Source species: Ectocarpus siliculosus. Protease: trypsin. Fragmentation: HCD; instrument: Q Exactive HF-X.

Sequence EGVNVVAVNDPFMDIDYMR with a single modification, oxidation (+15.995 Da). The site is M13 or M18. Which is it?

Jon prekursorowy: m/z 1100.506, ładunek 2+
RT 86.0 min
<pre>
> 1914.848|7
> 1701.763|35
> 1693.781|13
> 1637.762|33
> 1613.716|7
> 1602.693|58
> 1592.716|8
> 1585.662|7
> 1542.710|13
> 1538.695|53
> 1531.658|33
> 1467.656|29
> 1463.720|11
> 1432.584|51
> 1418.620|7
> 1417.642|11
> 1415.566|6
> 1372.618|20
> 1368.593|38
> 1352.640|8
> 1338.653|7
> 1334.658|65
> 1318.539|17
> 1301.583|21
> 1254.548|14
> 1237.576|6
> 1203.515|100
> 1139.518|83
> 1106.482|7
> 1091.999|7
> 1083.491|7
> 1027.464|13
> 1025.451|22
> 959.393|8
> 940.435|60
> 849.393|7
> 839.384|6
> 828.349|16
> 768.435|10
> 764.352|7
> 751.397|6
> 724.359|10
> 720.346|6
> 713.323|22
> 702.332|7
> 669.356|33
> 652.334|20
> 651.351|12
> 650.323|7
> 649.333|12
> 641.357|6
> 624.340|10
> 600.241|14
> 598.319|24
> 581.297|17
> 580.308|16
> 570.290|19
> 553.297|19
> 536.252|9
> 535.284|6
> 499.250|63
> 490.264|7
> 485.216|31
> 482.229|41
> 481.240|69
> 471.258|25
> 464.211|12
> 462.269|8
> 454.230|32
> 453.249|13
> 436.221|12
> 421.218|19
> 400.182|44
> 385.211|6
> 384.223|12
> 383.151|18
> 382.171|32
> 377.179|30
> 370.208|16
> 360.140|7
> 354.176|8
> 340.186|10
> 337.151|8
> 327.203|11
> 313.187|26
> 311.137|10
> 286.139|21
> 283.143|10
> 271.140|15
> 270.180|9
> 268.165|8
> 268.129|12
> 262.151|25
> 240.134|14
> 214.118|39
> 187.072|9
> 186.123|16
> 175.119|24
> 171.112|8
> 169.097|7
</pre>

Fits M18, not M13: y3 at 485.216, y5 at 713.323 and y6 at 828.349. M18 carries the modification: EGVNVVAVNDPFMDIDYM[Oxidation]R.

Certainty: near certain, 99%
Identified fragments:
internal VA 171.112
y1 175.119
internal VN-CO 186.123
b2 187.072
internal VN 214.118
b3-H2O 268.129
internal VVA 270.180
internal GVN 271.140
b3 286.139
internal VNV 313.187
internal GVNV 370.208
b4-H2O 382.171
b4-NH3 383.151
internal NVVA 384.223
b4 400.182
y3-CH4SO 421.218
a5 471.258
b5-H2O 481.240
b5-NH3 482.229
y3 485.216
b5 499.250
b6-H2O 580.308
b6-NH3 581.297
b6 598.319
y4 600.241
a7 641.357
y5-CH4SO 649.333
b7-H2O 651.351
b7-NH3 652.334
b7 669.356
y5 713.323
b8-NH3 751.397
y6-CH4SO 764.352
b8 768.435
y6 828.349
y7 959.393
y18-NH3^2 1027.464
precursor-NH3^2 1091.999
y9-CH4SO 1139.518
y9 1203.515
y10-CH4SO 1254.548
y10 1318.539
y11-CH4SO 1368.593
y11-NH3 1415.566
y11 1432.584
y12-CH4SO 1467.656
y12 1531.658
y13-CH4SO 1538.695
y13-NH3 1585.662
y13 1602.693
y14-CH4SO 1637.762
y14 1701.763
y16 1914.848